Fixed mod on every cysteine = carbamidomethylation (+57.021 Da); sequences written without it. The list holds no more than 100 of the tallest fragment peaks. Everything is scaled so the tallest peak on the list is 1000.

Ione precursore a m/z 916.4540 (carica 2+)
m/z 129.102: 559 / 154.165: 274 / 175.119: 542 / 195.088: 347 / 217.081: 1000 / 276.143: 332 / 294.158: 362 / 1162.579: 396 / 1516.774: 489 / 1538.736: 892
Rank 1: SEVPSGLKEEPFELDR (very likely)
Mods: none; Elemental formula: C80H126N20O29; Calculated mass: 1830.9000 Da; Precursor mass error: -3.6 ppm; Explained intensity: 47%; Backbone bonds with an ion: 4 of 15; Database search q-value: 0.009; Measured neutral mass: 1830.893 Da
Fragment annotation: 217.08 [b2], 175.12 [y1], 1516.77 [y13], 1162.58 [y9]

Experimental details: Sample from Microbacterium sp. Conditions of this sample: strain: HG3. Digestion was done with trypsin. Note that the instrument was Q Exactive HF.